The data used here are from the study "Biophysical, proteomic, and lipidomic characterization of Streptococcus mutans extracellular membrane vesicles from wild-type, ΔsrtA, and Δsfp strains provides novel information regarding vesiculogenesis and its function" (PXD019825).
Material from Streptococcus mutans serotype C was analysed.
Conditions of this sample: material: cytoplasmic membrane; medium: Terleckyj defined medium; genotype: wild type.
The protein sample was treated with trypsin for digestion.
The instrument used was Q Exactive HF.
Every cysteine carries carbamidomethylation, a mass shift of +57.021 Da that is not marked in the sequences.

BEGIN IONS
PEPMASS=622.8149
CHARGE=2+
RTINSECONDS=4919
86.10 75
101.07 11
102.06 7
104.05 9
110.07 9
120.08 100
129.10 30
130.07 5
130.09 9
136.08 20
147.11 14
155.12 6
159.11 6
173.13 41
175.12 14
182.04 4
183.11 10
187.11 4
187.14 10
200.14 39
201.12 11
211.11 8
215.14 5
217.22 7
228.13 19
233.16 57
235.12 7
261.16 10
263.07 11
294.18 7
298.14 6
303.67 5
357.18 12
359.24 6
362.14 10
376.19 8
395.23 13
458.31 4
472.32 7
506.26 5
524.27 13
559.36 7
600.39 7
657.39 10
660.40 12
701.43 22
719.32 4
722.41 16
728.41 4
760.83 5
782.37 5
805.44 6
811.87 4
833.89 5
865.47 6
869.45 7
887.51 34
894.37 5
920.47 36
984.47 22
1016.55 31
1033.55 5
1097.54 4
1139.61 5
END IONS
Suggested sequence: FLDM[+15.9949]VVETFK - 99%
Backbone bonds with an ion: 8 of 9
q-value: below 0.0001
Precursor neutral mass: 1243.615 Da
Residues whose order the peaks leave open: none
Peak identities:
86.10 → imm. L/I
102.06 → imm. E
104.05 → imm. M
120.08 → imm. F
129.10 → y1-H2O
130.09 → y1-NH3
147.11 → y1
233.16 → a2
261.16 → b2
263.07 → internal DM[+15.9949]
294.18 → y2
362.14 → internal DM[+15.9949]V
376.19 → b3
395.23 → y3
506.26 → y4-H2O
524.27 → y4
722.41 → y6
805.44 → y7-CH4SO
869.45 → y7
920.47 → y8-CH4SO
984.47 → y8
1033.55 → y9-CH4SO
1097.54 → y9